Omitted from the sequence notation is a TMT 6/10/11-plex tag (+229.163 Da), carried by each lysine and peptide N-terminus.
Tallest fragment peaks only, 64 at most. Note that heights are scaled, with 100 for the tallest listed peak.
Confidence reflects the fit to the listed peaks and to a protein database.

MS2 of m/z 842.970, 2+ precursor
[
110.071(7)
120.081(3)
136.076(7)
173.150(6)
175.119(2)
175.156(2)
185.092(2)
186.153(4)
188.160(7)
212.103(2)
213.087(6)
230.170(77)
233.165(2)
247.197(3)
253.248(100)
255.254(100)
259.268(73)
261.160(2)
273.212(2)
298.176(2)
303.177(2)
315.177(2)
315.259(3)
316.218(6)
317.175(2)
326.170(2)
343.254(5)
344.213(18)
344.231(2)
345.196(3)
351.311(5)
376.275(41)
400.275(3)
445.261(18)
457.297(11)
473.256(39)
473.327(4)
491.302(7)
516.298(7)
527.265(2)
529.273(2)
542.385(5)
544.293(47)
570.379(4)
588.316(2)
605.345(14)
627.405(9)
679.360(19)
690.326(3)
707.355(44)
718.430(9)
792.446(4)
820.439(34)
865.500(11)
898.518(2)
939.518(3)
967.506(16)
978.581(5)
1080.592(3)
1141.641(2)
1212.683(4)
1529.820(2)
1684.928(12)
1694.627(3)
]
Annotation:
mz,ion
376.28,y1 +K
491.30,y2 +D
605.35,y3 +N
718.43,y4 +I
865.50,y5 +F
978.58,y6 +L
1141.64,y7 +Y
1212.68,y8 +A
344.21,b1 +N
473.26,b2 +E
544.29,b3 +A
707.36,b4 +Y
820.44,b5 +L
967.51,b6 +F
1080.59,b7 +I
588.32,y3-NH3
527.27,b3-NH3
690.33,b4-NH3
316.22,a1
445.26,a2
516.30,a3
679.36,a4
792.45,a5
939.52,a6
1684.93,p
233.17,internal LF-CO
261.16,internal LF
120.08,F immonium
136.08,Y immonium
230.17,whole tag
Likeliest peptide: NEAYLFINDK
Probability correct: 0.99
Modifications: only the fixed ones
Chemical formula: C72[13C]8H123N15[15N]2O22
Theoretical neutral mass: 1683.9238 Da
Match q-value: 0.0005

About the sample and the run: The sample under study is from Lathyrus oleraceus subsp. oleraceus. Conditions of this sample: material: seed protein isolate. The proteins underwent trypsin digestion. Source instrument: Q Exactive.